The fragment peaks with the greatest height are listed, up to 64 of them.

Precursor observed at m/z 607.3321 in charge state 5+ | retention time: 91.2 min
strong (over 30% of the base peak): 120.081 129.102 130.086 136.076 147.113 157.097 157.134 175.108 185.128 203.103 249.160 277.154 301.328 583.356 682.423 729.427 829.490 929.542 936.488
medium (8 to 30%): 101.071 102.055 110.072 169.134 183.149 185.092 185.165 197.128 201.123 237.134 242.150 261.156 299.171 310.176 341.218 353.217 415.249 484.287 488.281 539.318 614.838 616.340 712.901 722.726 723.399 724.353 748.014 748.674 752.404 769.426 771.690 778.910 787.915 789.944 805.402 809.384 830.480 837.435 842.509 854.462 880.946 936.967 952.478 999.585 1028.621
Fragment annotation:
* 147.113 = y1
* 484.287 = y4
* 583.356 = y5
* 682.423 = y6
* 829.490 = y7
* 415.249 = y7++
* 203.103 = b2
* 129.102 = y1-H2O
* 130.086 = y1-NH3
* 185.092 = b2-H2O
* 175.108 = a2
* 242.150 = internal ALG
* 101.071 = imm(Q)
* 102.055 = imm(E)
* 110.072 = imm(H)
* 120.081 = imm(F)
First choice: TTQAAAIIDHERIALGNEEGLFVVHVTK
Reliability: strong
Modifications: none
Calculated monoisotopic mass: 3031.6091 Da
Explained intensity: 35%
Cleavages seen: 6 of 27
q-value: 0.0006
Protein match: Serine/threonine-protein kinase MRCK alpha (Cdc42bpa, Q3UU96)
Protein positions: 1216-1243
Organism: Mus musculus
Measured neutral mass: 3031.624 Da

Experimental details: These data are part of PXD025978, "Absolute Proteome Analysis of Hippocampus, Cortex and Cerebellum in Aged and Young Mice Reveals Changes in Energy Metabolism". Sample organism: Mus musculus. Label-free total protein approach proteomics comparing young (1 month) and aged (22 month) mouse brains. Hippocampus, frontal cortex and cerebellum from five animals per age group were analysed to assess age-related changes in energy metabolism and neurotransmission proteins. Conditions of this sample: strain: C57BL/10J; extract: SDS lysate, MED FASP LysC and trypsin digest. Proteolysis: trypsin. The peptide ions were fragmented by HCD; the mass spectrometer was Q Exactive HF.